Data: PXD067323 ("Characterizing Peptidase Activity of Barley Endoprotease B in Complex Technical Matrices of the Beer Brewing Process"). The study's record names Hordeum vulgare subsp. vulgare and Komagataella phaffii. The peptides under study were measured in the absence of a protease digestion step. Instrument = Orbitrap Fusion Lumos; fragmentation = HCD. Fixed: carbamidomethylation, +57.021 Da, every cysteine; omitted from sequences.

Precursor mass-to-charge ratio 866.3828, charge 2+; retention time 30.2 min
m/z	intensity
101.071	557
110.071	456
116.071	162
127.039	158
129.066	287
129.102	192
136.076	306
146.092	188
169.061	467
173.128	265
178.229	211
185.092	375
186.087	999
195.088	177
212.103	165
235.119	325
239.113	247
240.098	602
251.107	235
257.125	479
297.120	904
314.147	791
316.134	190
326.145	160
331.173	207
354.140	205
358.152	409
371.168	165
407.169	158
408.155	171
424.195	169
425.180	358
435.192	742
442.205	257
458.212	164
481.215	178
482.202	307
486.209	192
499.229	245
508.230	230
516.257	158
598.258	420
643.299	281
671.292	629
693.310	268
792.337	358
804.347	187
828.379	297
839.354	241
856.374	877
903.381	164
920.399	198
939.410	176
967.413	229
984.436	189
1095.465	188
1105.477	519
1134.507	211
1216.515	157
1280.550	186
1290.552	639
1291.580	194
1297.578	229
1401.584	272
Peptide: GQQQGQGQQGHYPSMT
Estimated probability: 99%
PTMs: none
Formula: C70H106N24O26S
Error: +4.6 ppm
Explained intensity: 60%
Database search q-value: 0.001
Precursor neutral mass: 1730.751 Da
Stretches of unproven order: G1-Q2, G7-Q8, G10-H11, P13-S14, M15-T16
Fragment ions: {"imm Q": 101.071, "imm H": 110.071, "imm Y": 136.076, "b2-NH3+": 169.061, "PS internal": 185.092, "b2+": 186.087, "GH internal": 195.088, "y2+": 251.107, "QQ internal": 257.125, "b3-NH3+": 297.120, "b3+": 314.147, "PSM internal": 316.134, "GHY internal": 358.152, "QGQG internal": 371.168, "b4-H2O+": 424.195, "b4-NH3+": 425.180, "y4+": 435.192, "b4+": 442.205, "b5-H2O+": 481.215, "b5-NH3+": 482.202, "QGHY internal": 486.209, "b5+": 499.229, "y5+": 598.258, "y7+": 792.337, "y8+": 920.399, "y10+": 1105.477, "b11+": 1134.507, "y11-NH3+": 1216.515, "b12-NH3+": 1280.550, "y12+": 1290.552, "b12+": 1297.578, "y13-NH3+": 1401.584}